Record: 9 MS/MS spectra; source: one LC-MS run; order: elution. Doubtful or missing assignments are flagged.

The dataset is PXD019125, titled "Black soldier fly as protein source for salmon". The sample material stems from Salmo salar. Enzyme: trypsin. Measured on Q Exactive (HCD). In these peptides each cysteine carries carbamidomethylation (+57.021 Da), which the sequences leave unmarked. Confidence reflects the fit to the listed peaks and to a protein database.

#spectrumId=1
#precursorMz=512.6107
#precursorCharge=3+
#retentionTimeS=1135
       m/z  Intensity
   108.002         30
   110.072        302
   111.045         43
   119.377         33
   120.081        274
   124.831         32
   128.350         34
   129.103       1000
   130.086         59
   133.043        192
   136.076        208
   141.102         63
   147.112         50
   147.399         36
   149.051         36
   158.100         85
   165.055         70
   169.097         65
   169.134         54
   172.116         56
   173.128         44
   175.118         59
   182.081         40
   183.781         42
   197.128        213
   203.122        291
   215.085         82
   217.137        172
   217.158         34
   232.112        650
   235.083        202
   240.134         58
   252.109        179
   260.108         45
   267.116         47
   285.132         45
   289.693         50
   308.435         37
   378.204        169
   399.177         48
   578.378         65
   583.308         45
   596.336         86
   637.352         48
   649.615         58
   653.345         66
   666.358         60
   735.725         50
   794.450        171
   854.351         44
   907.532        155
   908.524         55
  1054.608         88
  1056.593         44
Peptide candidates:
1) MVNHFISEFKRK (confidence 0.98)
Modified residues: none
Calculated monoisotopic mass: 1534.8079 Da
Precursor error: +1.6 ppm
Matched intensity: 43%
Precursor neutral mass: 1534.810 Da
Residues whose order the peaks leave open: M1-V2, S7-E8, F9-R11
Assigned peaks: 129.103 is y1-H2O, 110.072 is immonium H, 203.122 is a2, 120.081 is immonium F, 794.450 is y6, 907.532 is y7, 1054.608 is y8, 596.336 is y9^2+, 653.345 is y10^2+, 578.378 is y4, 130.086 is y1-NH3, 289.693 is y4^2+, 147.112 is y1, 399.177 is NHF internal

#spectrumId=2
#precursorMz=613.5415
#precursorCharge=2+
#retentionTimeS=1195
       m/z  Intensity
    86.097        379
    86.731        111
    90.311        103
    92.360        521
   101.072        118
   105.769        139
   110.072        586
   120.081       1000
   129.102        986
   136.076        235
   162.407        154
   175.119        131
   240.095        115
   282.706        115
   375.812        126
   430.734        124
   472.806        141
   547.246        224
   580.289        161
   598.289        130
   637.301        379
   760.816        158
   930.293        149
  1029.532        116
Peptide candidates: no confident match
Precursor neutral mass: 1225.068 Da

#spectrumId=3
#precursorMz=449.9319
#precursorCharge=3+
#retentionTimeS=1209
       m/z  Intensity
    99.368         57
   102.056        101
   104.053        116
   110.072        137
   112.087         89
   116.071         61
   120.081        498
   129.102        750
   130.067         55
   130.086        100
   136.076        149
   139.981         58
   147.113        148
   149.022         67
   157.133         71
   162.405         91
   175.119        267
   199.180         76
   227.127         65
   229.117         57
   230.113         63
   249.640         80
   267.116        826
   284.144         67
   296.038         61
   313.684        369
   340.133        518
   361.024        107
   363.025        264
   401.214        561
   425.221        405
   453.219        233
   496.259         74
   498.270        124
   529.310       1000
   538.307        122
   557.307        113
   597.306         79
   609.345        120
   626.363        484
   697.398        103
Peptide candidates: unknown
Precursor neutral mass: 1346.774 Da

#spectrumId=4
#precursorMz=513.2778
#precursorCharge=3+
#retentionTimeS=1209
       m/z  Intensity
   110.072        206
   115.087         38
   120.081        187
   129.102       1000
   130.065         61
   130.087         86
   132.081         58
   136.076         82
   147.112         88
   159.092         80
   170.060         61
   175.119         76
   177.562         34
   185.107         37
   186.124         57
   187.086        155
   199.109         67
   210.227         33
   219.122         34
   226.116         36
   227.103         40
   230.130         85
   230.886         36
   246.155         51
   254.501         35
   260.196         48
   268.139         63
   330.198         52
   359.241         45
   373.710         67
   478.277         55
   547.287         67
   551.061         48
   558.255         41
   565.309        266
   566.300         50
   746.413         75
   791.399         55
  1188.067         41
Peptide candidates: none found
Precursor neutral mass: 1536.812 Da

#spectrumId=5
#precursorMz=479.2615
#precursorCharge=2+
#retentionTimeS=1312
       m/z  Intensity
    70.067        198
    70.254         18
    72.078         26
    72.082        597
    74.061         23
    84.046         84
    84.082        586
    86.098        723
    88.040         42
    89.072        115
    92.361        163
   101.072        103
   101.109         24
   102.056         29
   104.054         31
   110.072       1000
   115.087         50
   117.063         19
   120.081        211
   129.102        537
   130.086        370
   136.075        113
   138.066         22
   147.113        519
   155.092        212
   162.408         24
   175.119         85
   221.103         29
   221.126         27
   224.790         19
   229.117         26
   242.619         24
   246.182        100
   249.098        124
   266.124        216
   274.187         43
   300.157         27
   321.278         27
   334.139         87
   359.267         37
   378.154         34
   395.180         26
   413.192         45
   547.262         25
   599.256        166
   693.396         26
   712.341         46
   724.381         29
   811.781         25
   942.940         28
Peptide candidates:
1) HQFADLVK (confidence 0.90)
Modified residues: none
Calculated monoisotopic mass: 956.5080 Da
Precursor error: +0.5 ppm
Matched intensity: 80%
Precursor neutral mass: 956.508 Da
Residues whose order the peaks leave open: H1-Q2
Assigned peaks: 110.072 is immonium H, 86.098 is immonium L/I, 72.082 is immonium V, 84.082 is immonium K-NH3, 129.102 is y1-H2O, 147.113 is y1, 130.086 is y1-NH3, 266.124 is b2, 120.081 is immonium F, 599.256 is b5, 249.098 is b2-NH3, 101.072 is immonium Q, 246.182 is y2, 334.139 is FAD internal, 84.046 is immonium Q-NH3, 712.341 is b6, 413.192 is b3, 88.040 is immonium D, 359.267 is y3, 300.157 is ADL internal, 229.117 is DL internal, 395.180 is b3-H2O, 242.619 is b4^2+, 101.109 is immonium K

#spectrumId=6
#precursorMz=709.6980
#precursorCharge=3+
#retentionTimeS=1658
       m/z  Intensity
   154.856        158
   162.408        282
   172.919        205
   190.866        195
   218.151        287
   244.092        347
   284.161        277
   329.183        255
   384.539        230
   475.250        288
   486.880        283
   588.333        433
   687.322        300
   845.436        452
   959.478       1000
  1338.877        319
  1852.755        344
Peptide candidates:
1) LKHSQAFDQLNEQLEQAK (confidence 0.90)
Modified residues: none
Calculated monoisotopic mass: 2126.0756 Da
Precursor error: -1.6 ppm
Matched intensity: 54%
Precursor neutral mass: 2126.072 Da
Residues whose order the peaks leave open: L1-L10, E12-Q13, E15-Q16, A17-K18
Assigned peaks: 959.478 is y8, 845.436 is y7, 588.333 is y5, 244.092 is DQ internal, 475.250 is y4, 218.151 is y2, 329.183 is y3-NH3

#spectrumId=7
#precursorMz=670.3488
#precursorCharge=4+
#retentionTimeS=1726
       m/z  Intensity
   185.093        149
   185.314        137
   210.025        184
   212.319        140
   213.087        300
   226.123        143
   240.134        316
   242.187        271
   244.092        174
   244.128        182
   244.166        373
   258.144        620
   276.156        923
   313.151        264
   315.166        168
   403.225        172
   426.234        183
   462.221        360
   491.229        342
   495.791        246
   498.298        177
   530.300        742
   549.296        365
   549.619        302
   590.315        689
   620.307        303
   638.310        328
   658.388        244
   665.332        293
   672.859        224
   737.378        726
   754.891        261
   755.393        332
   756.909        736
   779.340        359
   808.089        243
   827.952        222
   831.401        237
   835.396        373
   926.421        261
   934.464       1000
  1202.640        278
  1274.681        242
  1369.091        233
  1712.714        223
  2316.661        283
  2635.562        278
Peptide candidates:
1) SGIKYKQGGVASGFQHVVTNEMNVK (confidence 0.90)
Modified residues: none
Calculated monoisotopic mass: 2677.3646 Da
Precursor error: +0.5 ppm
Matched intensity: 24%
Precursor neutral mass: 2677.366 Da
Residues whose order the peaks leave open: S1-I3, K4-Y5, K6-Q15, H16-V17, T19-N20, E21-K25
Assigned peaks: 934.464 is y8, 258.144 is b3, 835.396 is y7, 549.296 is b5, 755.393 is b15^2+ 13C, 240.134 is b3-H2O, 620.307 is y5, 754.891 is b15^2+, 315.166 is VTN internal

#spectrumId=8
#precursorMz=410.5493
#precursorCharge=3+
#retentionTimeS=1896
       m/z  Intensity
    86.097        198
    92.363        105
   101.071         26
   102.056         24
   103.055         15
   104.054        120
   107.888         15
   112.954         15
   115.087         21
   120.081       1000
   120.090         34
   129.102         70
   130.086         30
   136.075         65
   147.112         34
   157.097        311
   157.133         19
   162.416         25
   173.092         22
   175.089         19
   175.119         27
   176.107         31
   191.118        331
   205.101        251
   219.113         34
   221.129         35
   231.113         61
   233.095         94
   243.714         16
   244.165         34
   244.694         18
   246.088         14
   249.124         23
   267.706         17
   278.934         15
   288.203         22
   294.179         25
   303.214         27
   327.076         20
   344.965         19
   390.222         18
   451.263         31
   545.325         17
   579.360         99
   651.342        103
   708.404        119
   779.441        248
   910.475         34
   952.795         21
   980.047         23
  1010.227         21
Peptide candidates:
1) AFTMAEYLRK (confidence 0.98)
Modified residues: none
Calculated monoisotopic mass: 1228.6274 Da
Precursor error: -1.1 ppm
Matched intensity: 73%
Precursor neutral mass: 1228.626 Da
Residues whose order the peaks leave open: A1-F2, Y7-L8
Assigned peaks: 120.081 is immonium F, 191.118 is a2, 205.101 is TM-CO internal, 779.441 is y6, 86.097 is immonium L/I, 104.054 is immonium M, 708.404 is y5, 579.360 is y4, 233.095 is TM internal, 129.102 is y1-H2O, 136.075 is immonium Y, 231.113 is FT-H2O internal, 221.129 is FT-CO internal, 147.112 is y1, 910.475 is y7, 219.113 is b2, 130.086 is y1-NH3, 303.214 is y2, 102.056 is immonium E, 249.124 is FT internal, 390.222 is y6^2+

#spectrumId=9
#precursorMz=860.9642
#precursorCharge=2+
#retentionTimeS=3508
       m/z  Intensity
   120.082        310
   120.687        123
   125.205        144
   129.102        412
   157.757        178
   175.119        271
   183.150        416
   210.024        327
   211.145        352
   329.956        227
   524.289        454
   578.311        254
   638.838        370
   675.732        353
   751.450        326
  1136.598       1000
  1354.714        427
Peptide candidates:
1) VGPLFACLIATQFQR (confidence 0.60)
Precursor neutral mass: 1719.914 Da
Assigned peaks: 1136.598 is y9, 1354.714 is y11, 183.150 is PL-CO internal, 129.102 is a2, 211.145 is PL internal, 120.082 is immonium F, 175.119 is y1, 578.311 is y4